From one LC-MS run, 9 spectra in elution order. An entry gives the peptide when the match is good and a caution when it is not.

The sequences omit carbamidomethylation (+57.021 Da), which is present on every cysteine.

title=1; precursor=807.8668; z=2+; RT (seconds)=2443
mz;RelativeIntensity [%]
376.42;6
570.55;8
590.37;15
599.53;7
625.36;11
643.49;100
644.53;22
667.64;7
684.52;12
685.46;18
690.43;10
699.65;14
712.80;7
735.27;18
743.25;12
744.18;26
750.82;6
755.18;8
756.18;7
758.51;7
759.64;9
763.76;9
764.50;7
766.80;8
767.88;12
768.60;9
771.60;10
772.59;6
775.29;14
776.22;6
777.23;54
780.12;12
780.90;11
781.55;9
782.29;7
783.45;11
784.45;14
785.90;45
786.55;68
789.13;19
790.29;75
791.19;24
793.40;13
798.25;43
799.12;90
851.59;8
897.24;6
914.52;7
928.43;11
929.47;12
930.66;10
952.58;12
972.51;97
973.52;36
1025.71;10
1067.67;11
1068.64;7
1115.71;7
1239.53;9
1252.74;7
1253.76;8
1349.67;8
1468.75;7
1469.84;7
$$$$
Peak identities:
* 376.42 = y4
* 570.55 = b5
* 643.49 = y7
* 644.53 = y7 isotope
* 685.46 = b6
* 768.60 = b7-H2O
* 786.55 = b7
* 799.12 = precursor-H2O²⁺
* 972.51 = b9
* 973.52 = b9 isotope
* 1239.53 = b12
* 1468.75 = b15
* 1469.84 = b15 isotope
Peptide call: MSESLDTADPAVTGAK and a sodium ion in place of a proton (+21.982 Da), position not fixed by the fragments
Confidence: 40%
Could also be: something else - 60%

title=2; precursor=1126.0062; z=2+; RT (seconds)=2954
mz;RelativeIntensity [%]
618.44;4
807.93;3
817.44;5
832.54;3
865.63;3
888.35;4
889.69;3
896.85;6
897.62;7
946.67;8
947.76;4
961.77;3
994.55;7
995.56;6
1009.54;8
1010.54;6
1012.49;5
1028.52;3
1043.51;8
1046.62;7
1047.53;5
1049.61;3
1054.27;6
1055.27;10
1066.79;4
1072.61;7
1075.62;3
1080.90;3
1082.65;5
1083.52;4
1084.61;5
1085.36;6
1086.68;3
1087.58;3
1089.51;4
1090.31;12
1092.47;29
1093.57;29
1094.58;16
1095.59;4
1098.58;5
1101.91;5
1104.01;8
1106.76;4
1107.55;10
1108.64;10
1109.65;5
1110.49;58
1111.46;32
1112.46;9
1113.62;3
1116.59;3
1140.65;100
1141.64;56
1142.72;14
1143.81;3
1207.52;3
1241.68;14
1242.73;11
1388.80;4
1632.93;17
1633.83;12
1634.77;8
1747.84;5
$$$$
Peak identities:
* 618.44 = b6
* 832.54 = y7
* 889.69 = y8
* 946.67 = y9
* 947.76 = y9 isotope
* 1009.54 = b9
* 1010.54 = b9 isotope
* 1043.51 = y10
* 1090.31 = y20²⁺
* 1092.47 = b10-H2O
* 1110.49 = b10
* 1111.46 = b10 isotope
* 1116.59 = precursor-H2O²⁺
* 1140.65 = y11
* 1141.64 = y11 isotope
* 1207.52 = b11
* 1241.68 = y12
* 1242.73 = y12 isotope
* 1388.80 = y13
* 1632.93 = y15
* 1633.83 = y15 isotope
* 1747.84 = b17
Peptide call: AAGEECPM(+15.99)FTPPGGETVEQVK as its M+1 isotope
Confidence: 99%

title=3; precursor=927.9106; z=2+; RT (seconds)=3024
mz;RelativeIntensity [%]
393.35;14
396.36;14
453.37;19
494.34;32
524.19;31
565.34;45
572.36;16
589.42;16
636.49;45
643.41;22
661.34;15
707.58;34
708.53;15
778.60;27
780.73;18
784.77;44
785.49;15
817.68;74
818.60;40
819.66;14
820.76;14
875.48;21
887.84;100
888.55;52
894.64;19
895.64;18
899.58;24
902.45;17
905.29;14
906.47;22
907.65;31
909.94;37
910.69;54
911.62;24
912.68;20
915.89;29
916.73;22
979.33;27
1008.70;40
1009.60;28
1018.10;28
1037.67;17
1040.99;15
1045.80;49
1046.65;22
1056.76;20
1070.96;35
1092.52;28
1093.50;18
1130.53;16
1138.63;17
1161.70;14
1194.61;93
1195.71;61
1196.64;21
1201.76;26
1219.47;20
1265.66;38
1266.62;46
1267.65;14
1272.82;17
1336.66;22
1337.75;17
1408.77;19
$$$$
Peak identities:
* 393.35 = y3
* 494.34 = y4
* 565.34 = y5
* 572.36 = b6-H2O
* 636.49 = y6
* 643.41 = b7-H2O
* 661.34 = b7
* 707.58 = y7
* 708.53 = y7 isotope
* 778.60 = y8
* 784.77 = y16²⁺
* 907.65 = y9
* 1008.70 = y10
* 1009.60 = y10 isotope
* 1130.53 = b12-H2O
* 1194.61 = y12
* 1195.71 = y12 isotope
* 1219.47 = b13
* 1265.66 = y13
* 1336.66 = y14
* 1337.75 = y14 isotope
Peptide call: E(+14.02)SGCAAAGETEAAAATAFR
Confidence: 80%
Could also be: something else - 20%

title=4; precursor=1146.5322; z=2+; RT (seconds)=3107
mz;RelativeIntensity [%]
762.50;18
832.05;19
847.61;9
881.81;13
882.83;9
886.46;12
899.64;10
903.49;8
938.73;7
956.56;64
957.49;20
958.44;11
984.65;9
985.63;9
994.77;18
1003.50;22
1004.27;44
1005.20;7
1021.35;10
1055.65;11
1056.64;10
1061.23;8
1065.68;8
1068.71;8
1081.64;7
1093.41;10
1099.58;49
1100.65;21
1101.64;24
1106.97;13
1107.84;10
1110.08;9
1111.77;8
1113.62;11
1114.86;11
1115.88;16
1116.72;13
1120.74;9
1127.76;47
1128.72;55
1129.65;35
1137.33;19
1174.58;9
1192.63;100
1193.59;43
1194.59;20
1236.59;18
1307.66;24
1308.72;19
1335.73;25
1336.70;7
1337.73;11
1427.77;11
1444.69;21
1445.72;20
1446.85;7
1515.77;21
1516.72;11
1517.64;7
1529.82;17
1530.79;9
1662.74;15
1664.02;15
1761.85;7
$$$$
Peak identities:
* 762.50 = y7
* 832.05 = y15²⁺
* 847.61 = b8
* 956.56 = y9
* 957.49 = y9 isotope
* 984.65 = b9
* 994.77 = b19²⁺ or y18-H2O²⁺
* 1003.50 = y18²⁺
* 1055.65 = y10
* 1061.23 = y19²⁺
* 1081.64 = b10-H2O
* 1099.58 = b10
* 1100.65 = b10 isotope
* 1137.33 = precursor-H2O²⁺
* 1174.58 = y11-H2O
* 1192.63 = y11
* 1193.59 = y11 isotope
* 1236.59 = b11
* 1307.66 = y12
* 1308.72 = y12 isotope
* 1335.73 = b12
* 1336.70 = b12 isotope
* 1444.69 = y13
* 1445.72 = y13 isotope
* 1515.77 = y14
* 1516.72 = y14 isotope
* 1529.82 = b14
* 1530.79 = b14 isotope
* 1662.74 = y15
* 1761.85 = y16
Peptide call: GLDMLVFAHDHVGHGQSEGER as its M+1 isotope
Confidence: 99%

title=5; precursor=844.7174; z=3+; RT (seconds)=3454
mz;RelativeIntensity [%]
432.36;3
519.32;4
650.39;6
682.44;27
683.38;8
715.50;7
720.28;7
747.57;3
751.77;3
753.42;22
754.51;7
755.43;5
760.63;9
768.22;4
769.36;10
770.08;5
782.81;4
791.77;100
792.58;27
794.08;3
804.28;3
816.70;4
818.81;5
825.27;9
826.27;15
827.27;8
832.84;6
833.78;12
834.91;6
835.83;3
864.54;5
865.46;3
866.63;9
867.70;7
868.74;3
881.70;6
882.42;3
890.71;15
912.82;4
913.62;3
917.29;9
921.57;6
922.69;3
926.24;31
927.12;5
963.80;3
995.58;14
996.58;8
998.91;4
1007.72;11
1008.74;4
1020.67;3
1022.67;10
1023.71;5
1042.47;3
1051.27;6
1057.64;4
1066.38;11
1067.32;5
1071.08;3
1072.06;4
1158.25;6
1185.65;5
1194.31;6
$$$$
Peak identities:
* 432.36 = y4
* 519.32 = y5
* 682.44 = y6
* 753.42 = y7
* 754.51 = y7 isotope
* 760.63 = b13-H2O²⁺
* 769.36 = b13²⁺
* 866.63 = y8
* 890.71 = b15²⁺
* 926.24 = b16²⁺
* 995.58 = y9
* 996.58 = y9 isotope
* 1007.72 = b17²⁺
* 1020.67 = y18²⁺
* 1071.08 = y19²⁺
* 1158.25 = b20²⁺
Peptide call: DEFTNTCPSDK(+14.02)EVEIAYSDVAK
Confidence: 45%
Could also be: DEFTNTCPSDKE(+14.02)VEIAYSDVAK - 35%; DEFTNTCPSD(+14.02)KEVEIAYSDVAK - 5%; something else - 15%
Positional isomers that this scan does not fully resolve.

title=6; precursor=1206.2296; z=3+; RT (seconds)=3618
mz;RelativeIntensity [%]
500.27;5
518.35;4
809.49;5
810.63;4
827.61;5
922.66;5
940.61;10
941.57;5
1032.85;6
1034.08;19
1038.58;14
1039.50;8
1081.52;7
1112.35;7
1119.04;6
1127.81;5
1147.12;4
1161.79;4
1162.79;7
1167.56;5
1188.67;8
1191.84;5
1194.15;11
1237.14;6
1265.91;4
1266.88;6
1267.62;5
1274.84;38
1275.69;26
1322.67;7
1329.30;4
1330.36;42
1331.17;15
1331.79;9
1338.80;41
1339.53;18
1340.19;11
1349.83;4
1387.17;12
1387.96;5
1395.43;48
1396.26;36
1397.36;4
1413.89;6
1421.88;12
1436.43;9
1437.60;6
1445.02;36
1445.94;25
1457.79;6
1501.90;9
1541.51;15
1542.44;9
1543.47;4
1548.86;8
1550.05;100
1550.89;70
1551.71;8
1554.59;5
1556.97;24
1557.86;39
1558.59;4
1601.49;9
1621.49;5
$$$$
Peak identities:
* 500.27 = b5-H2O
* 518.35 = b5
* 809.49 = b8-H2O
* 827.61 = b8
* 922.66 = b9-H2O
* 940.61 = b9
* 1034.08 = y29³⁺
* 1038.58 = y9
* 1039.50 = y9 isotope
* 1274.84 = y24²⁺
* 1338.80 = b26²⁺
* 1395.43 = y26²⁺
* 1436.43 = y27-H2O²⁺
* 1445.02 = y27²⁺
* 1501.90 = y28²⁺
* 1541.51 = y29-H2O²⁺
* 1550.05 = y29²⁺ or y14
Peptide call: EATDTPIVIQPASATETTQLTADSHPSYHTDGFN(+0.98)
Confidence: 60%
Could also be: EATDTPIVIQPASATETTQLTADSHPSYHTDGFN as its M+1 isotope - 15%; something else - 25%
A deamidated peptide is hard to tell from a heavier isotope of the unmodified one.

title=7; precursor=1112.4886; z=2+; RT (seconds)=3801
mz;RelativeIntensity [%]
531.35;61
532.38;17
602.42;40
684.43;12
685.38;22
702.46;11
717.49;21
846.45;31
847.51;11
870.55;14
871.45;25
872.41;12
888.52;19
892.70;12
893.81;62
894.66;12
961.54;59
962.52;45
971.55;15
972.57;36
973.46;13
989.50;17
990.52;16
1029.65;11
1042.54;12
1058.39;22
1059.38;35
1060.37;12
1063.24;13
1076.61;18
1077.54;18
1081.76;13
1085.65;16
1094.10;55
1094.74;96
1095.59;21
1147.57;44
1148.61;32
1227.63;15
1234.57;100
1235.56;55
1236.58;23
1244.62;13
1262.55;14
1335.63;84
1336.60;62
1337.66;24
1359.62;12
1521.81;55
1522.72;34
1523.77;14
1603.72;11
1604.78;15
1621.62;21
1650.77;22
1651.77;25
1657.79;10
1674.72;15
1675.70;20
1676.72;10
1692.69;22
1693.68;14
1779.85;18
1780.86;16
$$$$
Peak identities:
* 531.35 = y5
* 532.38 = y5 isotope
* 602.42 = y6
* 684.43 = b6-H2O
* 685.38 = b6-NH3
* 702.46 = b6
* 717.49 = y7
* 846.45 = y8
* 847.51 = y8 isotope
* 871.45 = b7-NH3
* 872.41 = b7-NH3 isotope
* 888.52 = b7
* 961.54 = y9
* 962.52 = y9 isotope
* 971.55 = b8-H2O
* 989.50 = b8
* 1058.39 = b9-H2O
* 1076.61 = b9
* 1147.57 = y10
* 1148.61 = y10 isotope
* 1234.57 = y11
* 1235.56 = y11 isotope
* 1244.62 = b10-H2O
* 1262.55 = b10
* 1335.63 = y12
* 1336.60 = y12 isotope
* 1359.62 = b11-H2O
* 1521.81 = y13
* 1522.72 = y13 isotope
* 1603.72 = b13-H2O
* 1621.62 = b13
* 1650.77 = y14
* 1651.77 = y14 isotope
* 1674.72 = b14-H2O
* 1675.70 = b14-NH3
* 1676.72 = b14-NH3 isotope
* 1692.69 = b14
* 1693.68 = b14 isotope
* 1779.85 = y15
* 1780.86 = y15 isotope
Peptide call: QTDVEEWTSWDEDAPTSVK as its M+1 isotope
Confidence: 90%

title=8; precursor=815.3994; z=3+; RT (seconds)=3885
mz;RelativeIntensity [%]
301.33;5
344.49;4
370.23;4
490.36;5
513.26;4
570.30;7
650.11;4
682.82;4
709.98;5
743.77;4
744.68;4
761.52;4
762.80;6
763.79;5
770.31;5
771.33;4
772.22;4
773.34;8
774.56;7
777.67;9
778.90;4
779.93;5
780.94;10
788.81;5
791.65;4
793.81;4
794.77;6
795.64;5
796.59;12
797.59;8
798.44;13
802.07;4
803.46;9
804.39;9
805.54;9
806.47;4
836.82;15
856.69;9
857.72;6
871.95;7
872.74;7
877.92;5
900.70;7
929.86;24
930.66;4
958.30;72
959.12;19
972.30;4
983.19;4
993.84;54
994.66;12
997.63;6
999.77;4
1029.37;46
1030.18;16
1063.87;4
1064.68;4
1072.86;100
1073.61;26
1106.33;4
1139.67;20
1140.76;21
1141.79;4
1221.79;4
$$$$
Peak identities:
* 370.23 = b3-H2O
* 513.26 = b5-NH3
* 570.30 = b6-NH3
* 682.82 = y12²⁺
* 773.34 = b8
* 777.67 = y21³⁺
* 796.59 = b15²⁺
* 836.82 = y14²⁺
* 871.95 = y15²⁺
* 929.86 = y16²⁺
* 958.30 = y17²⁺
* 993.84 = y18²⁺
* 1029.37 = y19²⁺
* 1072.86 = y20²⁺
* 1140.76 = b21-H2O²⁺
Peptide call: NWSAAGN(+0.98)AFCQAAQLHLQLQSK
Confidence: 75%
Could also be: something else - 25%

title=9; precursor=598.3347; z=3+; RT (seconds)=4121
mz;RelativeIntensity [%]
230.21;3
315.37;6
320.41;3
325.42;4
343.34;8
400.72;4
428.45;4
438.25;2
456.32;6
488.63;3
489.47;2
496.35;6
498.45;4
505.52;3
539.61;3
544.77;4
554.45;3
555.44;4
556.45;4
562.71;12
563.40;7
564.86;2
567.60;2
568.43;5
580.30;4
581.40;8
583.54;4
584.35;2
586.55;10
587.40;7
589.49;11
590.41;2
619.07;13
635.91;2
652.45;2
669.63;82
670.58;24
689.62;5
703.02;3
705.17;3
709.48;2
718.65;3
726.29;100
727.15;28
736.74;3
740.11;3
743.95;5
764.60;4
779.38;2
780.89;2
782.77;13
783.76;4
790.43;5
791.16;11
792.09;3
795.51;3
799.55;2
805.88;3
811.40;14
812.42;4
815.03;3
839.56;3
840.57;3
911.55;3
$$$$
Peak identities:
* 230.21 = b3
* 343.34 = b4
* 562.71 = y9²⁺
* 619.07 = y10²⁺
* 669.63 = y11²⁺
* 726.29 = y12²⁺
* 782.77 = y13²⁺
* 799.55 = b8
* 811.40 = y14²⁺
Peptide call: N(+0.98)GGLITLEELHQQVLK
Confidence: 98%

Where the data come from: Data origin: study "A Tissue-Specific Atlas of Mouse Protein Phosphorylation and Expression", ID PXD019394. Derived from Mus musculus. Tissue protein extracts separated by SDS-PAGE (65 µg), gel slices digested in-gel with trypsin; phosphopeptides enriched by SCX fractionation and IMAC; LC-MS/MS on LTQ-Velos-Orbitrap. Recorded for this sample: run type: fraction series; material: brain; extract: whole proteome, in-gel tryptic digest; fraction: 10. The sample was digested using trypsin. Acquired with CID fragmentation. Expect fragment mass errors of up to 0.5 m/z.